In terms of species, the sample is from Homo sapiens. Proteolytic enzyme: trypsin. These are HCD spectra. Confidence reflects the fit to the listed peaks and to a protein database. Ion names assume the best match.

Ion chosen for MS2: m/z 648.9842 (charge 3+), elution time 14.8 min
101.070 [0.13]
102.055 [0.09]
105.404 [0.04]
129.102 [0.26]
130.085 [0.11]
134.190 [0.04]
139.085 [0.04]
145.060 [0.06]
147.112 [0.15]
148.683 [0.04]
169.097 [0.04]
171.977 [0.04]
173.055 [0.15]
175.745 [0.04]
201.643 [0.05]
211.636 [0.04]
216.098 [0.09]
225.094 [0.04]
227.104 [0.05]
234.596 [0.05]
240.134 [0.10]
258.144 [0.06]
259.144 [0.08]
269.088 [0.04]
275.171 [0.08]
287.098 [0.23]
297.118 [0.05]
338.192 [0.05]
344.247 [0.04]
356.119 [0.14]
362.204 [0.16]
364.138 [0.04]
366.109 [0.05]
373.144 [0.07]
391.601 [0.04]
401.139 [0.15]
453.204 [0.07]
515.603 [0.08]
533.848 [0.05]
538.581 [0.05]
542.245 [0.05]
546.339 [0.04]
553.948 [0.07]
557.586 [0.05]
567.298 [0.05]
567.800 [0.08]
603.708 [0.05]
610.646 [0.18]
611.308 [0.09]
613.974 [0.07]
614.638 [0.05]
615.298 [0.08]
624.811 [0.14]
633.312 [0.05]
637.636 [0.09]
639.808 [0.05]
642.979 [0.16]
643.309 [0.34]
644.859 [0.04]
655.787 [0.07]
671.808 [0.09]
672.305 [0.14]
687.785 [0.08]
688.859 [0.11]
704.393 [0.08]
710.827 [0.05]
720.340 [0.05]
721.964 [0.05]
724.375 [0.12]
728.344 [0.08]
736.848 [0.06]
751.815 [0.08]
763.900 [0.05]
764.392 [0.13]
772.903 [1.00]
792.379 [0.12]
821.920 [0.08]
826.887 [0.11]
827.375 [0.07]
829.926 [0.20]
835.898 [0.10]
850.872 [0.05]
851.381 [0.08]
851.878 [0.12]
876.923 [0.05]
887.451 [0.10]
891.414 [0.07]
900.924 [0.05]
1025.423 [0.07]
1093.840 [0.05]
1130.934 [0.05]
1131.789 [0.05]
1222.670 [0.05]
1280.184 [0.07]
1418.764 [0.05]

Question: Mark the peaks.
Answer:
101.070  immonium Q
129.102  y1-H2O
130.085  y1-NH3
145.060  a2
147.112  y1
169.097  internal-PA
173.055  b2
216.098  internal-QS
258.144  y2-NH3
269.088  b3-H2O
275.171  y2
287.098  b3
362.204  y3
373.144  a4
401.139  b4
542.245  b10^2
567.298  y10^2
624.811  y11^2
642.979  p-H2O^3
643.309  p-NH3^3
671.808  b13^2
672.305  b13^2 isotope
688.859  y12^2
704.393  y6
724.375  y13^2
728.344  b14^2
763.900  y14-H2O^2
764.392  y14-NH3^2
772.903  y14^2
792.379  b15^2
826.887  b16-H2O^2
827.375  b16-NH3^2
829.926  y15^2
835.898  b16^2
891.414  b17-NH3^2

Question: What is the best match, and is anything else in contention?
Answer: DGNNPAKN[+0.9840]RDASTLQSQK
Confidence: 0.99
Close rivals: none close

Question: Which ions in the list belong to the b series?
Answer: b2, b3, b4, b10, b13, b14, b15 and b16.